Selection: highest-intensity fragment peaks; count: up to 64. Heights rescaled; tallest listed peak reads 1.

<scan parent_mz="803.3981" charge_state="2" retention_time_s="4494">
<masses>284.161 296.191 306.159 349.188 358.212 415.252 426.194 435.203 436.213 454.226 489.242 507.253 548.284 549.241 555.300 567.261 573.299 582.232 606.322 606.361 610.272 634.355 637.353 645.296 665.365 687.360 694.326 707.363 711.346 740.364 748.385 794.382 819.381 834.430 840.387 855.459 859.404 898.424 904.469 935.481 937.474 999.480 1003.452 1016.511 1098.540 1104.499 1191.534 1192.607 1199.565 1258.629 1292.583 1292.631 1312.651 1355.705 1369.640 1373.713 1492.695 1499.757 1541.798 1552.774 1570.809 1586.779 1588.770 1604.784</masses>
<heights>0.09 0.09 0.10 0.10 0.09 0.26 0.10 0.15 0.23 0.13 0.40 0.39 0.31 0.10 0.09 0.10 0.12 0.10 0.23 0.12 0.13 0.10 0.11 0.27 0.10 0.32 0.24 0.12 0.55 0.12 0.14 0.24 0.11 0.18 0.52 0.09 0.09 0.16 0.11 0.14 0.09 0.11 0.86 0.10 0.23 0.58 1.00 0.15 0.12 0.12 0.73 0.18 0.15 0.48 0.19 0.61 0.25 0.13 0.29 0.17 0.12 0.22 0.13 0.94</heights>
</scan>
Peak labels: [(296.191, "b3-H2O"), (306.159, "y2"), (415.252, "b4"), (435.203, "y3"), (548.284, "y4"), (694.326, "y5-NH3"), (711.346, "y5"), (748.385, "b7-H2O"), (794.382, "precursor-H2O(2+)"), (840.387, "y6"), (1003.452, "y7"), (1104.499, "y8"), (1191.534, "y9"), (1292.583, "y10"), (1492.695, "y12")]
Rank 1: LSITSTYEYLEMR [99%]
Modifications: none
Bond coverage: 10 of 12
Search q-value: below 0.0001
Observed mass: 1604.782 Da

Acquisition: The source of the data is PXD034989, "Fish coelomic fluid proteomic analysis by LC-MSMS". Digested with trypsin. Acquisition was done on timsTOF Pro.